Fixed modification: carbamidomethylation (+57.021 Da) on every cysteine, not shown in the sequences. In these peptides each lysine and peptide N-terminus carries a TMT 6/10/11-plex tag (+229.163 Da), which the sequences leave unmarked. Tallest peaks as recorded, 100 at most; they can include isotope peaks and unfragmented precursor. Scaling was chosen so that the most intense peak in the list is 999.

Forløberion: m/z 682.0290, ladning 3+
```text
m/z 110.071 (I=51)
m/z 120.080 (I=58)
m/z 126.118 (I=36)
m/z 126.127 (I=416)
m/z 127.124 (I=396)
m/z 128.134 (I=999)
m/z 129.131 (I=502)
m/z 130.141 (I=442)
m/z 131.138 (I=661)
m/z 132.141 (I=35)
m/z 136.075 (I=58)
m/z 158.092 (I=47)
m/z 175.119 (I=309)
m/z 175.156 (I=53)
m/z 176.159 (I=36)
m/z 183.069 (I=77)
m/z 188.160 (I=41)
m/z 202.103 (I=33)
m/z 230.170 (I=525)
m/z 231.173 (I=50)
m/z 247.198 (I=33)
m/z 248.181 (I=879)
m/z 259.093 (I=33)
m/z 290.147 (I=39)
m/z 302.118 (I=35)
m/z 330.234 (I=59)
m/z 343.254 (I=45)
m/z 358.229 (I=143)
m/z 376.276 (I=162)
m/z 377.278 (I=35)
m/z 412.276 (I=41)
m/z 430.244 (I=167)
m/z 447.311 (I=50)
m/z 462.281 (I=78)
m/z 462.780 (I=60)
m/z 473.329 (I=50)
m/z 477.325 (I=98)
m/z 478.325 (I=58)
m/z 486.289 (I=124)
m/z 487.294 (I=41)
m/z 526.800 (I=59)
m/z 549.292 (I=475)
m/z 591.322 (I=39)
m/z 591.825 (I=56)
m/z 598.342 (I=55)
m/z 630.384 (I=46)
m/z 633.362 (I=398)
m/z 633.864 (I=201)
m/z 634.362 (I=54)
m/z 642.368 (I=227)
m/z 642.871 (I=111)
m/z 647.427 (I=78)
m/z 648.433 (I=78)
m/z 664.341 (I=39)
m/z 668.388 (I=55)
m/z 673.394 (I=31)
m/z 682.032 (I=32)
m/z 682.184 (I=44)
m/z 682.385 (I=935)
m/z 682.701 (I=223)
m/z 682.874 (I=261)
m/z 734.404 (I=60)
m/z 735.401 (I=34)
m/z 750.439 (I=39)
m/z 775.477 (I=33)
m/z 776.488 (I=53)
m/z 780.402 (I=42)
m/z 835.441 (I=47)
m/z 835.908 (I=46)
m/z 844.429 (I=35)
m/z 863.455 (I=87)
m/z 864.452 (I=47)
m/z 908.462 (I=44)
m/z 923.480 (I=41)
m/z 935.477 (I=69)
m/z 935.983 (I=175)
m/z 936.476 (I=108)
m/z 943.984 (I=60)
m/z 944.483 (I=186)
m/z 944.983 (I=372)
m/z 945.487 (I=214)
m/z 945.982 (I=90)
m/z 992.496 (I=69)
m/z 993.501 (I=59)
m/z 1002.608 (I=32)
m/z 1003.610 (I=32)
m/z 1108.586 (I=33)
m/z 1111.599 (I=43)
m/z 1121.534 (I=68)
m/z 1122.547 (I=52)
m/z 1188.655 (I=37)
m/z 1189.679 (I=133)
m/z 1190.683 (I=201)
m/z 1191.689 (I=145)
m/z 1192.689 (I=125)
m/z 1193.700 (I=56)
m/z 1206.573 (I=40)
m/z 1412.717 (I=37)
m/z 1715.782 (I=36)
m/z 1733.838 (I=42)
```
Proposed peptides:
  QQFTEEEIYKDR, probability 99%
Modified residues: only the fixed ones
Bonds covered: 9 of 11
Observed mass: 2043.065 Da
Order taken from the database: I8-K10
Peak identities: 175.12 is y1, 290.15 is y2, 462.28 is y5++, 526.80 is y6++, 591.32 is y7++, 358.23 is b1, 486.29 is b2, 633.36 is b3, 734.40 is b4, 863.46 is b5, 992.50 is b6, 1121.53 is b7, 935.48 is b11++, 158.09 is y1-NH3, 630.38 is y3-NH3, 330.23 is a1, 682.03 is precursor+++, 120.08 is imm. F, 136.08 is imm. Y, 230.17 is tag ion, 126.12 is tag reporter, 126.13 is tag reporter, 127.12 is tag reporter, 128.13 is tag reporter, 129.13 is tag reporter, 130.14 is tag reporter, 131.14 is tag reporter, 132.14 is tag reporter 13C, 231.17 is tag ion 13C, 462.78 is y5++ 13C, 487.29 is b2 13C, 591.83 is y7++ 13C, 634.36 is b3 13C, 735.40 is b4 13C, 864.45 is b5 13C, 993.50 is b6 13C, 1122.55 is b7 13C

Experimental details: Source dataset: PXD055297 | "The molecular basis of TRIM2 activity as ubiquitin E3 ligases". The study covers Homo sapiens and Mus musculus. Sample conditions: method: TMT isobaric labelling, high pH reversed-phase fractionation, nanoLC-MS/MS DDA; fraction: fraction 7. The enzyme used for digestion was trypsin. Acquired with HCD fragmentation.